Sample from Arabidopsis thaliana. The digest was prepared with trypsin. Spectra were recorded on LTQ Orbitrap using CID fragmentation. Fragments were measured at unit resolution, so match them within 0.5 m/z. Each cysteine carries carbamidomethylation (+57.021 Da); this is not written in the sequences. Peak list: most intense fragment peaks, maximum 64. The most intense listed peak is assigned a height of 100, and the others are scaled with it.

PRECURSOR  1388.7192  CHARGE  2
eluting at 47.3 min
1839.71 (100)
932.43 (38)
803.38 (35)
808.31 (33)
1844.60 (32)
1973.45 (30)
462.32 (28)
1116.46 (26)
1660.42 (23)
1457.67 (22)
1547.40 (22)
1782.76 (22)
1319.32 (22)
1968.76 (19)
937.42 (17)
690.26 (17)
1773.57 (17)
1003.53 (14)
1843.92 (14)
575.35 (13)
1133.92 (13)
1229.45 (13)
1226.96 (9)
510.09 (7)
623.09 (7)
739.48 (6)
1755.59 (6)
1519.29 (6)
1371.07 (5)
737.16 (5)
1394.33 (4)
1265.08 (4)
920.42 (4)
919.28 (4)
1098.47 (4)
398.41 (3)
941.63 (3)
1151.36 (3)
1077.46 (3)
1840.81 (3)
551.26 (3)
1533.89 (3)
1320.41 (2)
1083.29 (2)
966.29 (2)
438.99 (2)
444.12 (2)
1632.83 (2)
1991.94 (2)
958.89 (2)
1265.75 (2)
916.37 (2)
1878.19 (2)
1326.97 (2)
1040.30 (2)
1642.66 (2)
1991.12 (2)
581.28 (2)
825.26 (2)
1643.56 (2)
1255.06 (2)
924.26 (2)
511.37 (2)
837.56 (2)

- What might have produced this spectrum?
  1. (-17.03)-QVIDALNAEGPDIDIILAEIDLPM(+15.99)AK - 0.98

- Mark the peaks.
  462.32 → y4
575.35 → y5
690.26 → y6
803.38 → y7
932.43 → y8
1003.53 → y9
1116.46 → y10
1229.45 → y11
1457.67 → y13
1782.76 → y16
1839.71 → y17
1968.76 → y18
1077.46 → y20++
1133.92 → y21++
1226.96 → y23++
438.99 → b4
510.09 → b5
623.09 → b6
737.16 → b7
808.31 → b8
937.42 → b9
1319.32 → b13
1547.40 → b15
1660.42 → b16
1773.57 → b17
1844.60 → b18
444.12 → y4-H2O
1098.47 → y10-H2O
919.28 → b9-H2O
1642.66 → b16-H2O
1755.59 → b17-H2O
966.29 → a10
1632.83 → a16
1320.41 → b13 M+1
1840.81 → y17 M+1

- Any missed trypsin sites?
  No missed cleavages.